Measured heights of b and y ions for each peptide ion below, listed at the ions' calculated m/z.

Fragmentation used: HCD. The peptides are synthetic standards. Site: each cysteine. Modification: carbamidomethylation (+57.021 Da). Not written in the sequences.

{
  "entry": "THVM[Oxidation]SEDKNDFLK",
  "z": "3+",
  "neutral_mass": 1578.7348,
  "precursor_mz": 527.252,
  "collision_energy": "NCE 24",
  "mz": [147.113, 239.114, 440.232, 587.246, 621.787, 660.780, 671.321],
  "RelativeIntensity": [20, 40, 20, 20, 20, 10, 100],
  "ion": ["y1", "b2", "y7++", "b10++", "y10++", "b11++", "y11++"]
}

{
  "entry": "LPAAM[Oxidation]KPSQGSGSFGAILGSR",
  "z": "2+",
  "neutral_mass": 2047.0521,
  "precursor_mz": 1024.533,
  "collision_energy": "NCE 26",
  "mz": [175.119, 211.144, 282.181, 319.172, 353.218, 432.257, 500.254, 545.341, 628.349, 673.399, 710.863, 774.910, 848.428, 883.946, 907.500, 919.465, 940.492, 964.521, 967.991, 1108.575, 1323.665, 1375.667, 1420.718, 1548.813, 1616.810],
  "RelativeIntensity": [5, 5, 5, 10, 8, 10, 20, 5, 52, 5, 2, 8, 10, 15, 2, 15, 5, 5, 15, 15, 5, 2, 100, 8, 5],
  "ion": ["y1", "b2", "b3", "y3", "b4", "y4", "b5", "y5", "b6", "y7", "y15++", "y16++", "y17++", "y18++", "y9", "y19++", "b9", "y10", "y20++", "y12", "y14", "b14", "y15", "y16", "b17"]
}

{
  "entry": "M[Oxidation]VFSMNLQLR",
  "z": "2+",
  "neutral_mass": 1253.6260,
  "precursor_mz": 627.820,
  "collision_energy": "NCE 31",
  "mz": [175.119, 247.111, 288.203, 394.180, 416.262, 529.346, 643.389, 774.429, 861.461, 1008.530, 1107.598],
  "RelativeIntensity": [8, 26, 5, 18, 8, 6, 18, 17, 59, 100, 7],
  "ion": ["y1", "b2", "y2", "b3", "y3", "y4", "y5", "y6", "y7", "y8", "y9"]
}